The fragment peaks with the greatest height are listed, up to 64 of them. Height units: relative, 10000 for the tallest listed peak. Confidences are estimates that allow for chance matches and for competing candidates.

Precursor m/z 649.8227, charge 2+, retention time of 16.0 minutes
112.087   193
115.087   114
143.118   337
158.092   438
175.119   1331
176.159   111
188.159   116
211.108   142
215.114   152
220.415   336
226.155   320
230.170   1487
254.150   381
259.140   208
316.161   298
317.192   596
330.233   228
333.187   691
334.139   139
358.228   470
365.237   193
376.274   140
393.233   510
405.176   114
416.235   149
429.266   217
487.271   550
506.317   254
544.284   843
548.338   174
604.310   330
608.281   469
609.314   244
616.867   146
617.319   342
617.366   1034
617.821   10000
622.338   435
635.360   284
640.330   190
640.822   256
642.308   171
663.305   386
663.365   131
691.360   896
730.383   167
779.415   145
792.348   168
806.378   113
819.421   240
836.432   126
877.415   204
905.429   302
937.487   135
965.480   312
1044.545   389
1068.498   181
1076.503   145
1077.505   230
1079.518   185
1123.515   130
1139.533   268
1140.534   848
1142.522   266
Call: (tmt)-QAFDGAM(ox)GTR (99%)
Chemical formula: C51[13C]4H88N15[15N]O18S | Theoretical neutral mass: 1297.6288 Da | Precursor error: +1.6 ppm | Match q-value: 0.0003 | Taxon: Oceanidesulfovibrio marinus | Observed mass: 1297.631 Da | Order taken from the database: F3-D4, G5-A6, G8-T9
Assigned peaks:
precursor-CH4SO(2+)	617.821
tag ion	230.170
y1	175.119
b4	691.360
y6-CH4SO	544.284
y3	333.187
b1	358.228
y6	608.281
y1-NH3	158.092
y3-NH3	316.161
b6	819.421
a1	330.233
b2	429.266
y2-NH3	259.140
y9-CH4SO	877.415
imm R-NH3	112.087
a3	548.338
a4	663.365
y8-CH4SO	806.378
Further peaks fit a co-eluting peptide: (tmt)-YLEGSGETGR, charge 2, m/z 649.33; its peaks: b2 506.317, b3 635.360, y7 663.305, b5 779.415, y8 792.348, b6 836.432, y9 905.429, b7 965.480

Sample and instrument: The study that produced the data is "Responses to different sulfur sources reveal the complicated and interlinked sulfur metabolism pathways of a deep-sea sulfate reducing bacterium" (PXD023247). The specimen is from Oceanidesulfovibrio marinus. The sample: run type: fraction series; strain: CS1; material: cells. Digestion of the proteins employed trypsin. Instrument: Q Exactive Plus; fragmentation: HCD.